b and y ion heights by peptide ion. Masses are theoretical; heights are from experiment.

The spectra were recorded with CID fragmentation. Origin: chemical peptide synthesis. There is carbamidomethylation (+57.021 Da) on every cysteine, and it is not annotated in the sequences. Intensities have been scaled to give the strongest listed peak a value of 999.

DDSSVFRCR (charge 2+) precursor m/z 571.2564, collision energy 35
[175.119,11] y1|[231.061,12] b2|
[318.093,8] b3|[319.663,6] y4 2+|
[335.150,17] y2|[369.197,24] y5 2+|
[404.185,6] b7 2+|[405.125,5] b4|
[412.713,8] y6 2+|[456.229,999] y7 2+|
[484.201,1] b8 2+|[491.251,6] y3|
[513.743,470] y8 2+|[638.319,8] y4|
[651.262,1] b6|[737.388,6] y5|
[807.363,37] b7|[824.420,2] y6|
[967.394,14] b8

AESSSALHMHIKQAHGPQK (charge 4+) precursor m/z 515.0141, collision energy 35
[147.113,1] y1|[201.087,47] b2|
[213.119,1] y6 3+|[215.126,1] y4 2+|
[255.805,1] y7 3+|[275.171,1] y2|
[283.656,1] y5 2+|[288.119,6] b3|
[298.503,1] y8 3+|[319.174,1] y6 2+|
[336.198,1] y9 3+|[351.159,1] b10 3+|
[372.224,2] y3|[375.151,2] b4|
[381.884,2] y10 3+|[383.204,4] y7 2+|
[388.854,1] b11 3+|[392.185,1] b8 2+|
[425.564,7] y11 3+|[429.246,5] y4|
[447.251,4] y8 2+|[457.705,3] b9 2+|
[462.183,3] b5|[471.251,8] y12 3+|
[474.238,3] b13 3+|[503.793,12] y9 2+|
[508.945,13] y13 3+|[526.235,2] b10 2+|
[532.624,17] y14 3+|[533.220,17] b6|
[561.635,41] y15 3+|[566.305,2] y5|
[572.323,6] y10 2+|[594.962,1] b17 3+|
[619.656,999] y17 3+|[637.342,18] y6|
[637.648,18] b18 3+|[637.843,18] y11 2+|
[646.304,5] b7|[646.824,5] b12 2+|
[662.671,39] y18 3+|[706.372,7] y12 2+|
[710.854,1] b13 2+|[746.372,1] b14 2+|
[762.914,4] y13 2+|[765.400,3] y7|
[783.363,1] b8|[798.433,3] y14 2+|
[841.949,5] y15 2+|[843.412,3] b16 2+|
[885.465,1] y16 2+|[893.495,1] y8|
[914.404,1] b9|[993.502,1] y18 2+|
[1006.579,1] y9

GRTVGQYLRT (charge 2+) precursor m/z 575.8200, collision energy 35
[214.130,8] b2|[236.137,9] b5 2+|
[276.167,55] y2|[300.167,12] b6 2+|
[315.178,159] b3|[369.201,38] y6 2+|
[389.251,58] y3|[414.246,38] b4|
[418.735,10] y7 2+|[438.240,58] b8 2+|
[469.259,140] y8 2+|[471.267,53] b5|
[516.291,999] b9 2+|[547.309,58] y9 2+|
[552.314,117] y4|[599.326,118] b6|
[680.373,52] y5|[737.394,372] y6|
[762.389,218] b7|[836.462,439] y7|
[875.473,256] b8|[937.510,23] y8|
[1031.574,16] b9|[1093.611,1] y9

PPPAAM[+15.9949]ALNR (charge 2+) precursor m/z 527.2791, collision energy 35
[175.119,11] y1|[195.113,32] b2|
[289.162,15] y2|[292.166,1] b3|
[310.663,4] y5 2+|[346.181,4] y6 2+|
[363.203,7] b4|[381.700,6] y7 2+|
[402.246,13] y3|[430.226,565] y8 2+|
[434.240,88] b5|[473.283,38] y4|
[478.753,999] y9 2+|[581.275,7] b6|
[620.318,19] y5|[652.312,13] b7|
[691.356,36] y6|[762.393,29] y7|
[765.396,17] b8|[859.445,300] y8|
[879.439,18] b9|[956.498,28] y9

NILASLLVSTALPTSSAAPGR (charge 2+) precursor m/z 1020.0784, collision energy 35
[329.193,137] y3|[341.218,2] b3|
[400.230,38] y4|[412.255,1] b4|
[471.267,9] y5|[499.287,3] b5|
[514.280,1] y11 2+|[558.299,23] y6|
[608.320,1] y13 2+|[612.372,12] b6|
[645.331,20] y7|[725.456,22] b7|
[746.379,12] y8|[814.454,2] y17 2+|
[824.524,92] b8|[843.432,999] y9|
[906.515,1] y19 2+|[911.556,47] b9|
[956.516,481] y10|[1012.604,5] b10|
[1027.553,112] y11|[1083.641,97] b11|
[1128.601,75] y12|[1196.725,496] b12|
[1215.633,112] y13|[1293.778,8] b13|
[1314.701,33] y14|[1394.825,9] b14|
[1427.785,20] y15|[1481.857,14] b15|
[1540.869,5] y16|[1568.889,8] b16|
[1627.901,3] y17|[1639.927,29] b17|
[1698.938,2] y18|[1710.964,314] b18|
[1865.038,3] b20

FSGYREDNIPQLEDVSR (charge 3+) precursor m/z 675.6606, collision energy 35
[235.108,9] b2|[262.151,11] y2|
[292.129,1] b3|[303.148,2] y5 2+|
[361.219,33] y3|[370.672,1] b6 2+|
[428.185,4] b7 2+|[455.193,8] b4|
[472.246,999] y8 2+|[476.246,86] y4|
[485.207,38] b8 2+|[528.788,119] y9 2+|
[541.749,310] b9 2+|[585.809,6] y10 2+|
[590.275,39] b10 2+|[605.289,157] y5|
[611.294,14] b5|[643.323,10] y11 2+|
[654.304,119] b11 2+|[710.846,112] b12 2+|
[718.373,176] y6|[740.336,3] b6|
[775.368,44] b13 2+|[785.895,5] y13 2+|
[832.881,26] b14 2+|[846.432,59] y7|
[855.363,16] b7|[867.426,6] y14 2+|
[882.415,22] b15 2+|[895.937,101] y15 2+|
[925.931,14] b16 2+|[939.453,18] y16 2+|
[943.484,711] y8|[969.406,79] b8|
[1056.568,6] y9|[1082.490,633] b9|
[1170.611,2] y10|[1179.543,1] b10|
[1307.601,2] b11

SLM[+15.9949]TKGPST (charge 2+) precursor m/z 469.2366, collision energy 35
[201.123,302] b2|[207.098,8] y2|
[245.137,1] y5 2+|[289.154,1] b5 2+|
[304.150,30] y3|[348.159,104] b3|
[361.172,133] y4|[366.191,31] b7 2+|
[369.179,819] y7 2+|[409.707,162] b8 2+|
[425.721,101] y8 2+|[449.206,82] b4|
[489.267,116] y5|[577.301,85] b5|
[590.314,552] y6|[634.323,32] b6|
[731.376,17] b7|[737.350,999] y7|
[818.408,97] b8|[850.434,1] y8

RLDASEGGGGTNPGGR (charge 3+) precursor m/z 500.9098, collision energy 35
[145.085,1] y3 2+|[175.119,31] y1|
[193.611,108] y4 2+|[232.140,37] y2|
[250.632,44] y5 2+|[270.192,21] b2|
[272.148,27] b5 2+|[289.162,65] y3|
[301.156,65] y6 2+|[329.667,140] y7 2+|
[336.669,51] b6 2+|[358.178,164] y8 2+|
[365.180,197] b7 2+|[385.219,153] b3|
[386.215,999] y4|[393.691,251] b8 2+|
[415.199,206] y10 2+|[422.201,399] b9 2+|
[450.712,211] b10 2+|[456.257,108] b4|
[479.720,45] y11 2+|[500.258,8] y5|
[501.236,6] b11 2+|[523.237,19] y12 2+|
[543.289,130] b5|[558.257,477] b12 2+|
[558.755,380] y13 2+|[601.305,175] y6|
[616.269,26] y14 2+|[635.295,73] b14 2+|
[658.327,200] y7|[663.805,29] b15 2+|
[672.331,417] b6|[715.348,89] y8|
[729.353,217] b7|[772.370,32] y9|
[786.374,297] b8|[829.391,24] y10|
[843.396,140] b9|[900.417,88] b10|
[1001.465,23] b11|[1115.508,27] b12|
[1116.503,18] y13

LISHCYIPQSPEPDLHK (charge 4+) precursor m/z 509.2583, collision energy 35
[147.113,2] y1|[171.432,2] y4 3+|
[199.132,60] y3 2+|[226.137,25] b4 2+|
[227.175,53] b2|[279.148,2] y7 3+|
[284.172,9] y2|[305.171,50] y5 2+|
[306.152,8] b5 2+|[308.159,2] y8 3+|
[314.207,17] b3|[350.845,1] y9 3+|
[369.693,3] y6 2+|[383.196,246] y10 3+|
[397.256,13] y3|[418.219,97] y7 2+|
[444.226,205] b7 2+|[451.266,16] b4|
[461.735,26] y8 2+|[475.245,5] y12 3+|
[492.752,39] b8 2+|[525.764,6] y9 2+|
[556.781,29] b9 2+|[574.275,999] y14 3+|
[574.291,999] y10 2+|[600.298,40] b10 2+|
[609.336,61] y5|[611.297,10] b5|
[629.973,9] b16 3+|[630.833,21] y11 2+|
[640.981,49] y16 3+|[648.824,11] b11 2+|
[712.364,15] y12 2+|[713.345,16] b12 2+|
[738.378,4] y6|[761.872,2] b13 2+|
[774.360,160] b6|[792.380,8] y13 2+|
[819.385,3] b14 2+|[835.431,38] y7|
[875.927,1] b15 2+|[887.444,83] b7|
[904.425,5] y15 2+|[922.463,17] y8|
[944.457,1] b16 2+|[1112.556,1] b9|
[1199.588,1] b10

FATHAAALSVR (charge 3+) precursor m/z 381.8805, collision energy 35
[175.119,100] y1|[181.113,38] y3 2+|
[219.113,178] b2|[229.113,51] b4 2+|
[237.655,144] y4 2+|[264.632,70] b5 2+|
[273.174,52] y5 2+|[274.187,148] y2|
[300.150,105] b6 2+|[320.160,50] b3|
[335.669,110] b7 2+|[344.211,64] y7 2+|
[361.219,755] y3|[392.211,78] b8 2+|
[412.741,139] y8 2+|[435.727,79] b9 2+|
[457.219,123] b4|[463.264,999] y9 2+|
[474.303,361] y4|[485.261,114] b10 2+|
[498.783,508] y10 2+|[528.257,67] b5|
[545.341,277] y5|[599.294,105] b6|
[616.378,181] y6|[670.331,172] b7|
[687.415,60] y7|[783.415,12] b8|
[824.474,9] y8|[870.447,2] b9

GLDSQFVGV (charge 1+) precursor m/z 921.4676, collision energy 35
[274.176,1] y3|[286.140,6] b3|
[373.172,20] b4|[421.245,14] y4|
[501.230,75] b5|[549.303,14] y5|
[636.335,38] y6|[648.299,213] b6|
[747.367,999] b7|[751.362,16] y7|
[804.389,205] b8|[864.446,1] y8

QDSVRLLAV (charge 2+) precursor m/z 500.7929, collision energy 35
[189.123,389] y2|[244.093,108] b2|
[286.200,4] y5 2+|[302.207,48] y3|
[331.125,22] b3|[335.734,1] y6 2+|
[350.193,18] b6 2+|[379.250,5] y7 2+|
[406.735,244] b7 2+|[415.292,51] y4|
[430.193,30] b4|[442.253,999] b8 2+|
[571.393,148] y5|[586.294,37] b5|
[670.461,51] y6|[699.378,66] b6|
[757.493,228] y7|[812.462,434] b7|
[872.520,22] y8|[883.500,85] b8

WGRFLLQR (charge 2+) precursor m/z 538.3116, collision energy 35
[175.119,214] y1|[244.108,28] b2|
[265.176,3] y4 2+|[274.142,1] b4 2+|
[303.178,68] y2|[330.684,4] b5 2+|
[387.227,53] b6 2+|[400.209,187] b3|
[416.262,215] y3|[416.761,215] y6 2+|
[445.272,68] y7 2+|[451.256,31] b7 2+|
[529.346,999] y4|[547.278,29] b4|
[660.362,137] b5|[676.414,528] y5|
[773.446,307] b6|[832.515,7] y6|
[889.537,4] y7|[901.504,570] b7